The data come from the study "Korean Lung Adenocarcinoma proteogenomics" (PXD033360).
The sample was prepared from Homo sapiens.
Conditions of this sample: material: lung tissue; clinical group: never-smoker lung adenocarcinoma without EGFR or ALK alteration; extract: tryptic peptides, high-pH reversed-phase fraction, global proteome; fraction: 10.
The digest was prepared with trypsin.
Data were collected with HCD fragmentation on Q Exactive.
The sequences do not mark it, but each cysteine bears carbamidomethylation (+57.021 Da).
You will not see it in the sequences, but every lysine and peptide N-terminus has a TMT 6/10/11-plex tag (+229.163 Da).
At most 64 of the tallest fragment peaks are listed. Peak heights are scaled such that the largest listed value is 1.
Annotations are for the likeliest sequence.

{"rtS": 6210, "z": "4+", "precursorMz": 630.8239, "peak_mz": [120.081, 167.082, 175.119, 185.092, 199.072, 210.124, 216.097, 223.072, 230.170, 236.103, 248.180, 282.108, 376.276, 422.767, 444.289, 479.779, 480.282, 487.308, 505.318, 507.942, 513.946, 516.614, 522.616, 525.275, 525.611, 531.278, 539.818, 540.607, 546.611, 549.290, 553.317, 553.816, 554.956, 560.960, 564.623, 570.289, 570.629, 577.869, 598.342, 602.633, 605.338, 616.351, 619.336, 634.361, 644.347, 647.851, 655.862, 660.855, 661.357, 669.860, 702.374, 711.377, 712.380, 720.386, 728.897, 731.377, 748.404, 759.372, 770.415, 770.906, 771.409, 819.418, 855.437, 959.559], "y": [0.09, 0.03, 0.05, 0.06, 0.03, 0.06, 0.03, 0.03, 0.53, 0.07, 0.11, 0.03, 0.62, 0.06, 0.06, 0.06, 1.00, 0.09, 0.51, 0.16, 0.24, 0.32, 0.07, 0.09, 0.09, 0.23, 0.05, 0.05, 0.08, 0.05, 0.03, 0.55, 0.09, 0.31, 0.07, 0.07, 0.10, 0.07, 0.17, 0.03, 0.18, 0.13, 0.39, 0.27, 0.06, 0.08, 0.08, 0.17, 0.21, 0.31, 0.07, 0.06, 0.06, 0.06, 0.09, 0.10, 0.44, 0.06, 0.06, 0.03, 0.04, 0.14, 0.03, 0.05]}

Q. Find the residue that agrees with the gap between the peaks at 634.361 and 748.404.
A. The gap is 114.043, which matches asparagine (N), residue mass 114.043.

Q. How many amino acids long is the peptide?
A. 15 residues in total.

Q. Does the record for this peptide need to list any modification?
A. Yes, the peptide is modified: oxidation on M9.

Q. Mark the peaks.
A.
120.08	immonium F
230.17	intact tag
376.28	y1
422.77	b3^2+
480.28	b4^2+
487.31	y2-18
505.32	y2
553.82	b5^2+
616.35	y3-18
619.34	b6^2+
634.36	y3
660.86	b7-18^2+
661.36	b7-18^2+ isotope
669.86	b7^2+
711.38	b8-18^2+
720.39	b8^2+
731.38	y4-17
748.40	y4
959.56	b4

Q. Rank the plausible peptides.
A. KQEDFMTTM[Oxidation]DANEEK (0.90)

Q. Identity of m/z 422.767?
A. Ion: b3^2+. m/z: 422.767. Corresponds to the first 3 residues (KQE), charge 2+.

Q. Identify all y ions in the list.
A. y1, y2, y3 and y4.

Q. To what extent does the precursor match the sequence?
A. Theoretical m/z = 630.8196, thus error = +6.8 ppm.

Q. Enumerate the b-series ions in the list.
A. b3, b4, b5, b6, b7 and b8.